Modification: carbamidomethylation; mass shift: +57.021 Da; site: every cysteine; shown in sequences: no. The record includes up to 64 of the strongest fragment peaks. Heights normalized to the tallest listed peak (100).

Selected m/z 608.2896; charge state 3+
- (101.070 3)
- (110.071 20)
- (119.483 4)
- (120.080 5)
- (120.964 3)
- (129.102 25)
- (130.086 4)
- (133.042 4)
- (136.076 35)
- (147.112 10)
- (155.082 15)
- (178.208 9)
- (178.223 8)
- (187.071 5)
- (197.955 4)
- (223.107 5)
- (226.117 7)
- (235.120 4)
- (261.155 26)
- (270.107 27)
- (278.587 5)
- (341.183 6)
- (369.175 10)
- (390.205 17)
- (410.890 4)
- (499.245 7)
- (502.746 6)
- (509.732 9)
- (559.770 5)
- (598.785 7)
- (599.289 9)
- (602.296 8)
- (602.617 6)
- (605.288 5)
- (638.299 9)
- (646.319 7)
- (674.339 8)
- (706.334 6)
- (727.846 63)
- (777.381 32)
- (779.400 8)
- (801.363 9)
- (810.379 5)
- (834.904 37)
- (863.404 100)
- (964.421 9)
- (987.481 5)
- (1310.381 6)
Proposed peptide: PGDVYSQRDVTGTGENK
Reliability: confident, 99%
Lower-ranked matches: none found
Modified residues: none; Theoretical neutral mass: 1821.8493 Da; Peptide ends: one end was not made by the enzyme
Labelled peaks:
147.112 → y1
261.155 → y2
605.288 → y6
706.334 → y7
646.319 → y12^2+
727.846 → y13^2+
777.381 → y14^2+
863.404 → y16^2+
155.082 → b2
270.107 → b3
369.175 → b4
509.732 → b9^2+
638.299 → b12^2+
129.102 → y1-H2O
130.086 → y1-NH3
341.183 → a4
602.617 → precursor-NH3^3+
187.071 → internal-GE
101.070 → imm(Q)
136.076 → imm(Y)

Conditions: Experimental condition: run type: standard; material: synthetic tryptic peptide pool. MS2 spectra: HCD, acquired on Orbitrap Fusion ETD. No biological sample was used; the peptides were synthesised.